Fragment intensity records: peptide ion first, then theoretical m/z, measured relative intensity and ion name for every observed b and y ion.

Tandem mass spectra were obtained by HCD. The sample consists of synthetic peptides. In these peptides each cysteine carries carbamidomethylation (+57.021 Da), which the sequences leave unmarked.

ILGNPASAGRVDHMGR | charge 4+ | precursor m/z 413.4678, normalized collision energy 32
175.119 259 y(1)
227.175 155 b(2)
232.140 57 y(2)
250.624 23 y(4)^2
284.197 24 b(3)
363.181 59 y(3)
398.240 107 b(4)
418.544 329 y(12)^3
435.722 20 y(7)^2
464.233 122 y(8)^2
499.751 133 y(9)^2
500.240 549 y(4)
513.260 34 y(15)^3
543.267 999 y(10)^2
578.786 767 y(11)^2
615.267 41 y(5)
627.312 879 y(12)^2
684.333 54 y(13)^2
712.844 186 y(14)^2

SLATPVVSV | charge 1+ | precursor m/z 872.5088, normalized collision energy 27
201.123 40 b(2)
205.118 9 y(2)
272.160 79 b(3)
304.187 76 y(3)
373.208 214 b(4)
403.255 6 y(4)
470.261 54 b(5)
500.308 999 y(5)
569.329 202 b(6)
601.356 132 y(6)
668.398 283 b(7)
672.393 23 y(7)
755.430 77 b(8)

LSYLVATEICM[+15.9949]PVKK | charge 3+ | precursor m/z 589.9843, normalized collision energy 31
147.113 269 y(1)
201.123 704 b(2)
275.208 223 y(2)
364.187 776 b(3)
374.276 14 y(3)
389.701 44 y(6)^2
471.329 404 y(4)
477.271 107 b(4)
510.764 107 y(8)^2
561.288 464 y(9)^2
576.339 31 b(5)
596.807 815 y(10)^2
618.364 141 y(5)
646.341 999 y(11)^2
702.883 542 y(12)^2
778.395 502 y(6)
784.415 497 y(13)^2
827.931 392 y(14)^2
877.467 16 b(8)
891.479 435 y(7)
1020.522 305 y(8)
1121.569 433 y(9)
1192.606 558 y(10)
1291.675 164 y(11)
1404.759 18 y(12)

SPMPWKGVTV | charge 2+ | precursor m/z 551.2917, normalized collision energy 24
118.086 430 y(1)
185.092 249 b(2)
219.134 322 y(2)
316.133 173 b(3)
345.203 4 y(6)^2
375.224 6 y(4)
393.729 162 y(7)^2
413.185 23 b(4)
442.228 29 b(8)^2
459.249 479 y(8)^2
503.319 43 y(5)
507.776 167 y(9)^2
599.265 11 b(5)
689.398 53 y(6)
727.360 21 b(6)
786.451 999 y(7)
883.449 243 b(8)
917.491 181 y(8)

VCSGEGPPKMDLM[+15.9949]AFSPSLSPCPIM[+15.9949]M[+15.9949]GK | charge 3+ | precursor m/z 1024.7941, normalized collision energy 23
147.113 39 y(1)
204.134 48 y(2)
260.106 176 b(2)
306.148 42 y(5)^2
347.138 53 b(3)
351.170 60 y(3)
483.216 276 y(8)^2
498.205 119 y(4)
526.732 86 y(9)^2
533.202 95 b(5)
590.224 73 b(6)
675.317 692 y(12)^2
708.342 334 y(6)
709.809 111 b(13)^2
718.833 269 y(13)^2
745.328 205 b(14)^2
784.329 27 b(8)
818.862 147 b(15)^2
862.378 330 b(16)^2
868.373 40 y(7)
910.904 30 b(17)^2
912.424 48 b(9)
954.420 56 b(18)^2
965.425 999 y(8)
1010.962 50 b(19)^2
1052.457 547 y(9)
1054.479 269 b(20)^2
1158.492 41 b(11)
1165.541 113 y(10)
1183.020 32 b(22)^2
1193.553 40 y(21)^2
1252.573 99 y(11)
1270.590 50 y(23)^2
1271.576 70 b(12)
1349.626 703 y(12)
1363.622 63 y(25)^2
1407.138 42 y(26)^2
1418.611 59 b(13)
1436.658 258 y(13)
1489.648 100 b(14)
1583.727 59 y(14)
1636.717 152 b(15)
1723.749 295 b(16)

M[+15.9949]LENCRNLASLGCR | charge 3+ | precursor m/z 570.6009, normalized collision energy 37
175.119 495 y(1)
261.127 228 b(2)
335.150 48 y(2)
390.169 58 b(3)
392.171 446 y(3)
467.697 56 b(7)^2
505.255 258 y(4)
523.780 38 y(9)^2
592.287 999 y(5)
603.795 274 y(10)^2
660.817 719 y(11)^2
663.324 648 y(6)
725.338 929 y(12)^2
776.408 149 y(7)
781.880 333 y(13)^2
890.451 175 y(8)
934.387 109 b(7)

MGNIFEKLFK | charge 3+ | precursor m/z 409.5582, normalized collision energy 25
147.113 76 y(1)
189.069 32 b(2)
268.184 9 y(4)^2
294.181 66 y(2)
303.112 28 b(3)
406.239 47 y(6)^2
407.265 56 y(3)
416.196 19 b(4)
462.781 88 y(7)^2
519.803 72 y(8)^2
535.360 49 y(4)
548.313 999 y(9)^2
664.403 97 y(5)
811.471 273 y(6)
924.555 48 y(7)
933.486 8 b(8)

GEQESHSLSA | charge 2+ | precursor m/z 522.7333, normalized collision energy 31
177.087 999 y(2)
187.071 621 b(2)
290.171 19 y(3)
315.130 131 b(3)
378.151 20 b(7)^2
429.701 97 y(8)^2
434.693 29 b(8)^2
444.173 31 b(4)
478.209 32 b(9)^2
514.262 104 y(5)
531.205 14 b(5)
601.294 218 y(6)
668.263 90 b(6)
730.337 252 y(7)
755.295 267 b(7)
858.395 252 y(8)
868.380 326 b(8)
955.412 79 b(9)

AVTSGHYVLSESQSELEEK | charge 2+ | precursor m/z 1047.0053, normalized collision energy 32
147.113 226 y(1)
171.113 188 b(2)
276.155 473 y(2)
405.198 260 y(3)
518.282 373 y(4)
553.273 761 b(6)
647.325 246 y(5)
689.341 106 y(12)^2
716.336 999 b(7)
723.847 92 b(14)^2
734.357 390 y(6)
815.405 746 b(8)
839.402 217 y(14)^2
867.913 150 y(15)^2
928.489 555 b(9)
949.447 405 y(8)
961.953 261 y(17)^2
1015.521 205 b(10)
1078.490 214 y(9)
1165.522 732 y(10)
1231.595 126 b(12)
1278.606 757 y(11)
1359.654 189 b(13)
1377.674 515 y(12)
1540.738 485 y(13)
1575.729 161 b(15)
1817.855 132 b(17)

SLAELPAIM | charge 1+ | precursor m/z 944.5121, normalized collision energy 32
150.058 34 y(1)
201.123 212 b(2)
263.142 446 y(2)
272.160 332 b(3)
334.180 54 y(3)
401.203 679 b(4)
431.232 999 y(4)
514.287 167 b(5)
544.316 99 y(5)
611.340 62 b(6)
682.377 148 b(7)
795.461 33 b(8)

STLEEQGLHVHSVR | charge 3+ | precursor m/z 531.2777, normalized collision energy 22
175.119 22 y(1)
189.087 227 b(2)
302.171 16 b(3)
361.219 17 y(3)
367.706 14 y(6)^2
431.214 45 b(4)
452.759 69 y(8)^2
516.789 102 y(9)^2
560.256 15 b(5)
581.310 342 y(10)^2
645.831 667 y(11)^2
702.373 999 y(12)^2
734.406 14 y(6)
752.897 30 y(13)^2